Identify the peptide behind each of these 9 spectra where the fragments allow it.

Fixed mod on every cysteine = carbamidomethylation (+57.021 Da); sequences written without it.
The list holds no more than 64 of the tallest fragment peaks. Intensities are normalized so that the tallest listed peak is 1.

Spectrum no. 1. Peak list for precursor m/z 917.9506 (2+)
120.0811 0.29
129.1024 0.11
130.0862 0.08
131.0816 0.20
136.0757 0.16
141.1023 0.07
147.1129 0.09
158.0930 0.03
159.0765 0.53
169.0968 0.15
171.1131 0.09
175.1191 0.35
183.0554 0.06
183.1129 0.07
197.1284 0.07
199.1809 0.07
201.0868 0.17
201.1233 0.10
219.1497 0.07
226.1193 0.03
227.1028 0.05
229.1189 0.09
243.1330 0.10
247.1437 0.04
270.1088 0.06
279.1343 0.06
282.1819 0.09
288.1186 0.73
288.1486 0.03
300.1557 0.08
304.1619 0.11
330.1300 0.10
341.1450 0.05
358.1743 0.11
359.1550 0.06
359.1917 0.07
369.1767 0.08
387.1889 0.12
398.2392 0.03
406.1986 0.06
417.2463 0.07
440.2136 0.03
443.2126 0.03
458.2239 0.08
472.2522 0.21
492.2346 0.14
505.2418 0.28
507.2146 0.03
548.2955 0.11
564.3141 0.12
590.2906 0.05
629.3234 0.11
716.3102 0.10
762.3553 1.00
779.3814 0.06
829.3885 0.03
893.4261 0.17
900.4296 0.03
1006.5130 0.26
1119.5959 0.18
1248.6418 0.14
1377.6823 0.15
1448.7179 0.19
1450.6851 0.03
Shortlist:
#1 NACAAVELVRNEEFGR [35%]
Fragment assignments: y1 175.1191; y8 1006.5130; y9 1119.5959; y10 1248.6418; b7 716.3102; b8 829.3885; a2 158.0930; immonium F 120.0811

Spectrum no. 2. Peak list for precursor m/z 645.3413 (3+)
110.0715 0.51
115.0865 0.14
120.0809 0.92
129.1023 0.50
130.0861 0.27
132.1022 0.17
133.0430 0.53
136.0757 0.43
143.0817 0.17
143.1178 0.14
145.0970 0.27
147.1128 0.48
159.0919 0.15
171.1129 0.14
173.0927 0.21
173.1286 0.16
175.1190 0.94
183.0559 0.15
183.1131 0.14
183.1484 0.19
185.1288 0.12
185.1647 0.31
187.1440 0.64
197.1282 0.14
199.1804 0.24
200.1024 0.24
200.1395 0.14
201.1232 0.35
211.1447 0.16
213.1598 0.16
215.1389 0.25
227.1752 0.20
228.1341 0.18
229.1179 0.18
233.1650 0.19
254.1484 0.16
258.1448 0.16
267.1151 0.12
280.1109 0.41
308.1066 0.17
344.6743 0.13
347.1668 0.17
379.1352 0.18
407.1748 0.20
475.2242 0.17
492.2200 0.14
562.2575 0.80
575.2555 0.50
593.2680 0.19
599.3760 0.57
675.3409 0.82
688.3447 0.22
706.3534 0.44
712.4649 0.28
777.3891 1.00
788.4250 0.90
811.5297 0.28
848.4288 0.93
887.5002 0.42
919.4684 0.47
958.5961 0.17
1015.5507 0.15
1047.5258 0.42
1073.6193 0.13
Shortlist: no reliable match

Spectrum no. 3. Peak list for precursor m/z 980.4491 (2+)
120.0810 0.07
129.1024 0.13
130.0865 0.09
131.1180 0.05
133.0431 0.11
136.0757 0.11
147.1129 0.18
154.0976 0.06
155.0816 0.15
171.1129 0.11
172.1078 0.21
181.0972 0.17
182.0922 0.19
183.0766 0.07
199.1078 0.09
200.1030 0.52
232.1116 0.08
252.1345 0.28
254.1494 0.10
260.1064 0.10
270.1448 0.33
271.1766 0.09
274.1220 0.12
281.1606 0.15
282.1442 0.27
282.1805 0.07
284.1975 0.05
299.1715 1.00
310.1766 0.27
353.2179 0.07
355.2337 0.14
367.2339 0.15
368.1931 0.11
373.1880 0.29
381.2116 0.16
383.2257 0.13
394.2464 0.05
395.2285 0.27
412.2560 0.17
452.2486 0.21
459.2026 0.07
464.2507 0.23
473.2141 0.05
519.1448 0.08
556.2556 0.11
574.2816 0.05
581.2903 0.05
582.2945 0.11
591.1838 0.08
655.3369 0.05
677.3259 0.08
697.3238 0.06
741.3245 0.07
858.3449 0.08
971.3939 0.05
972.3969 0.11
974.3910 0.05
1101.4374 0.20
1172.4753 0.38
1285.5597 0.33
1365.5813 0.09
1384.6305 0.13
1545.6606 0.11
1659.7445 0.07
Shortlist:
#1 AGACSRGAGCHGDAVTTRR [55%]
#2 PTALFTEDDVEGQDM[+15.9949]FK selected as M+1 [20%]
Different peptides fit this precursor.
Fragment assignments (first sequence): b3 200.1030; b3-H2O 182.0922; a3 172.1078; immonium C(cam) 133.0431

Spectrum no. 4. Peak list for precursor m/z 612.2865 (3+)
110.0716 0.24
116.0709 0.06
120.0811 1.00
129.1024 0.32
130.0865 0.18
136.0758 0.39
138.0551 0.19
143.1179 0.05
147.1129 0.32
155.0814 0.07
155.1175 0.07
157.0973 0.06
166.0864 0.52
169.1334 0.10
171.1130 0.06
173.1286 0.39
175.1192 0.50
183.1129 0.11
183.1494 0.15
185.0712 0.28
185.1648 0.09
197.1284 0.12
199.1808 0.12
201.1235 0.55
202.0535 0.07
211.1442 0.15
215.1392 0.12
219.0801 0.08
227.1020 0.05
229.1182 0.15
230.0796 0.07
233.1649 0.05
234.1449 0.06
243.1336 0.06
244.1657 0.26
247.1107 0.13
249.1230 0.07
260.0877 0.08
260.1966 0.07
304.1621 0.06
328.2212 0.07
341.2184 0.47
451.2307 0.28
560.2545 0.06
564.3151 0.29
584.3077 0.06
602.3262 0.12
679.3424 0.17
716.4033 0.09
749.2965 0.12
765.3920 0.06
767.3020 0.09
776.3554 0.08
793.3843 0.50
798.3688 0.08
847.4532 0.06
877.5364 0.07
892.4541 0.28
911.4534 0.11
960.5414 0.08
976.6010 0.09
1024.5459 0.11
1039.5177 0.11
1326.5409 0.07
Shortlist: none found

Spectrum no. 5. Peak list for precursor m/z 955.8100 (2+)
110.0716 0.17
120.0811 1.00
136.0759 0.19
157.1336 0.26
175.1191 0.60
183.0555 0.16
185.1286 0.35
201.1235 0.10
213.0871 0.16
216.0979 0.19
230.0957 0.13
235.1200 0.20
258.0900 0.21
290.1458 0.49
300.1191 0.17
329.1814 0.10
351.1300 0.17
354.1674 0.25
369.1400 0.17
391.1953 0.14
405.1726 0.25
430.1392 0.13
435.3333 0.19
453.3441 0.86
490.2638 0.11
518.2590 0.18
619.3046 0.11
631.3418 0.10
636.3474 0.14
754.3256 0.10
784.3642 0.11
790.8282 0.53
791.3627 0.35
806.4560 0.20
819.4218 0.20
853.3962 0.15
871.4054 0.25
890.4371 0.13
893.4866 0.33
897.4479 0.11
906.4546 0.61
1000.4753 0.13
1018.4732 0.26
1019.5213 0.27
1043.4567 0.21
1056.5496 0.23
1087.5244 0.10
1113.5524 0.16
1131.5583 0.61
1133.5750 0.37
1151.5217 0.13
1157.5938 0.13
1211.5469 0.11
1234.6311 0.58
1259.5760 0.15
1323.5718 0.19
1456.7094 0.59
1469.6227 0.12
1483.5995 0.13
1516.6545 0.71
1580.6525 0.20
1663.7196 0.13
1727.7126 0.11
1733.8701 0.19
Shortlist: unidentified

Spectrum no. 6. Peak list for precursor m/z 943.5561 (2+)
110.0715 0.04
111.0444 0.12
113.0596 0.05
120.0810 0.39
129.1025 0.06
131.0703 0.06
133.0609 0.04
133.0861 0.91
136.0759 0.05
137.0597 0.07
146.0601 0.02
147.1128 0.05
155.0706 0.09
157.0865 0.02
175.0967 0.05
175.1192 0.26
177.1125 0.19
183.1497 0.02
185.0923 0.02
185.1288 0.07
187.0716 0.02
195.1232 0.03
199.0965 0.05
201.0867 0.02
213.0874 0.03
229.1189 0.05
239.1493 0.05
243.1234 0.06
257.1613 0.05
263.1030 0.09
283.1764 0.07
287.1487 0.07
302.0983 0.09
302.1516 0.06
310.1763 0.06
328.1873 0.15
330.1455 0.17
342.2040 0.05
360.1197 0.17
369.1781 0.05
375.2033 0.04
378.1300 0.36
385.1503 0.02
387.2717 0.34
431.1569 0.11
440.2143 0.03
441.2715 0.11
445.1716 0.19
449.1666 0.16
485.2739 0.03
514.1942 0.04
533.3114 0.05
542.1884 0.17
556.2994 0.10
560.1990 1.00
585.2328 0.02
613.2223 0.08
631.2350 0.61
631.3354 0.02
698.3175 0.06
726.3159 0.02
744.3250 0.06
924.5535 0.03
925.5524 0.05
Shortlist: unidentified

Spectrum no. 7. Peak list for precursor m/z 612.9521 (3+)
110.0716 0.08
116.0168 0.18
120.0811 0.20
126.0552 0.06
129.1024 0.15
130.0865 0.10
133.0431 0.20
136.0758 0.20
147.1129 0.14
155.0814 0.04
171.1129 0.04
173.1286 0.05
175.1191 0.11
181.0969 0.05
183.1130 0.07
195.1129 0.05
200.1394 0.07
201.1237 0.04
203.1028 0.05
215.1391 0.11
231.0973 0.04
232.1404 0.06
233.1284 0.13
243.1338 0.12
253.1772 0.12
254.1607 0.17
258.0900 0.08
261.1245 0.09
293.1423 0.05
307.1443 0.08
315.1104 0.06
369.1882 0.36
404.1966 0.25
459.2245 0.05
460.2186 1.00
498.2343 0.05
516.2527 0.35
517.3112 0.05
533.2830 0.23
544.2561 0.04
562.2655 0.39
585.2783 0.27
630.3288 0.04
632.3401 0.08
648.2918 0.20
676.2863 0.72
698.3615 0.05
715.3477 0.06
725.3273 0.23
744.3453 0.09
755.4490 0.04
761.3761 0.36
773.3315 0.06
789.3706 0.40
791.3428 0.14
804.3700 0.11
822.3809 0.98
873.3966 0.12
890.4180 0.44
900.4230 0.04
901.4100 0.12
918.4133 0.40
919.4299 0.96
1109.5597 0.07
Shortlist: none found

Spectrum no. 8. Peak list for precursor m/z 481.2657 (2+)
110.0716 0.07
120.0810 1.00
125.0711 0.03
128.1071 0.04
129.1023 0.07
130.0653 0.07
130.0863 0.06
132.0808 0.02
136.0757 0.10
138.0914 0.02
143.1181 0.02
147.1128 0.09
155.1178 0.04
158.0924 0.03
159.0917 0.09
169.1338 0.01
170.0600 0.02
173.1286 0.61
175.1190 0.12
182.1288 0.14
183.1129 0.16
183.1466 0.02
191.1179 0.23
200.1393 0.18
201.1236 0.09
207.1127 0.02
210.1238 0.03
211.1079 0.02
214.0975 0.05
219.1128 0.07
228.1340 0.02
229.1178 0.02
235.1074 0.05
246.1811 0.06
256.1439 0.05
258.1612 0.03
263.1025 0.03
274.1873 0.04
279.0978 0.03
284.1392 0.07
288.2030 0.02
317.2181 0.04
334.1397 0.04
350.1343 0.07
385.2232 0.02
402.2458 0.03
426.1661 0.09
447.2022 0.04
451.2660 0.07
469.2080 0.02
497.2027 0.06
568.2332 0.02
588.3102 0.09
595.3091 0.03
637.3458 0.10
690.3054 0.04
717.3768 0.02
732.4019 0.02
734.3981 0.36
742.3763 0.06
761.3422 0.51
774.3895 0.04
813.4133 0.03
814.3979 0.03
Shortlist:
#1 QVPWYLR [90%]
Fragment assignments: y1 175.1190; y2 288.2030; y3 451.2660; y4 637.3458; y5 734.3981; b2 228.1340; y1-NH3 158.0924; y5-NH3 717.3768; b2-H2O 210.1238; b2-NH3 211.1079; a2 200.1393; immonium Y 136.0757; immonium W 159.0917

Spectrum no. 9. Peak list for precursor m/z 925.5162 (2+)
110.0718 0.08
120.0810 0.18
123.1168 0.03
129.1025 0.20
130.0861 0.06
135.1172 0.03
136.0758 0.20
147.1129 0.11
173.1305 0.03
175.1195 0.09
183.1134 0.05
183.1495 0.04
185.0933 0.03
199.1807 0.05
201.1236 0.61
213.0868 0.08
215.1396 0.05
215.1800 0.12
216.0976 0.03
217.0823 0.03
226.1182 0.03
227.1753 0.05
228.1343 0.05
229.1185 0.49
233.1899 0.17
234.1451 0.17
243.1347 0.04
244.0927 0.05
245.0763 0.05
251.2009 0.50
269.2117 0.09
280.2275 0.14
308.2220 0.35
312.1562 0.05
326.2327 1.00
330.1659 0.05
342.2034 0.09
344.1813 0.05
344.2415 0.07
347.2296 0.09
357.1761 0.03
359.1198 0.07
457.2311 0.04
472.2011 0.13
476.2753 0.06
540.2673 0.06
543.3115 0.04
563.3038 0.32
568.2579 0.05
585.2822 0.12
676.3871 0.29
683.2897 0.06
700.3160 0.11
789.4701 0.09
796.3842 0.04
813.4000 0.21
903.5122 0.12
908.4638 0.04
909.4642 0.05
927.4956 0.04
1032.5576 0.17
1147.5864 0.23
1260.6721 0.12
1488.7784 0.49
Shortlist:
#1 LESLFTEASVLAINKSK [40%]
Fragment assignments: y1 147.1129; y2 234.1451; b2 243.1347; b3 330.1659; b14 1488.7784; y1-H2O 129.1025; y1-NH3 130.0861; b3-H2O 312.1562; a2 215.1396; immonium F 120.0810

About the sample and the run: Organisms in this study: Spodoptera frugiperda and Trichoplusia ni. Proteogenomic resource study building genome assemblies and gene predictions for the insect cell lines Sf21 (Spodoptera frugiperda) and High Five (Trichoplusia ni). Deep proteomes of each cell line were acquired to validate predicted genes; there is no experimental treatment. Digestion protease: trypsin. Note that fragments of known charge are reported as if singly charged.